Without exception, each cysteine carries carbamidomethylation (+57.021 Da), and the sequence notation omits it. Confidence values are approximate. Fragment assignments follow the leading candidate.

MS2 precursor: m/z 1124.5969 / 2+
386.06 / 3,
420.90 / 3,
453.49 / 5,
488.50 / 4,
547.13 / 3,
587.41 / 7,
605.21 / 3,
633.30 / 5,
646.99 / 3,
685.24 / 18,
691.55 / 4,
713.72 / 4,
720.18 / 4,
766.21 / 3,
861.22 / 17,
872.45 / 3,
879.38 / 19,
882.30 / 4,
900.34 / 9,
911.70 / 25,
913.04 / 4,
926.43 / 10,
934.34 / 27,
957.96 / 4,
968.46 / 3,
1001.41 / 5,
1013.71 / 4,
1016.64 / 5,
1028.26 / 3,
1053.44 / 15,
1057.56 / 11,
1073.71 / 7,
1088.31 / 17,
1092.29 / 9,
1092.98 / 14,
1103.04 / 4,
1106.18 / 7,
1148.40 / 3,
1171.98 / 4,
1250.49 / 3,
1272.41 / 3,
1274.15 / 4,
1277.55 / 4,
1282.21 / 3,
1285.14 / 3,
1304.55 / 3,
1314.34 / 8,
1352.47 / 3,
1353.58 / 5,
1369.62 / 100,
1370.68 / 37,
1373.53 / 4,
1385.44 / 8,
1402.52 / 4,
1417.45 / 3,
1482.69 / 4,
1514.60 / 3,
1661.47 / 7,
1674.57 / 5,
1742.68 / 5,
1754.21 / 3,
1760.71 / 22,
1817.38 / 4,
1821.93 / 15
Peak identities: 1369.62 is y_13; 1370.68 is y_13 iso1; 934.34 is y_8; 911.70 is y_17++; 1760.71 is b_17; 879.38 is b_8; 685.24 is y_13++; 861.22 is b_8-H2O; 1821.93 is y_17; 587.41 is y_5; 1482.69 is y_14; 766.21 is b_7
ID: ESPIPIEIPPAAVPSYVPESR
Estimated confidence: very high
Modified residues: none; Matched intensity: 52%; Bond coverage: 6 of 20; From protein: Roquin-1 (RC3H1, Q5TC82); Residues: 689-709; Species: Homo sapiens; Order taken from the database: E1-I4, P5-E7, P9-V13, P14-Y16, P18-R21

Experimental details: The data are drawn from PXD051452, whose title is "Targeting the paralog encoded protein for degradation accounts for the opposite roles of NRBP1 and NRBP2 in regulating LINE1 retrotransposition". Sampled organism(s): Homo sapiens. Sample conditions: strain: MCF-7; material: cells; extract: immunoprecipitate, in-gel trypsin digest. Proteins were proteolysed with trypsin. Fragments were measured at unit resolution, so match them within 0.5 m/z.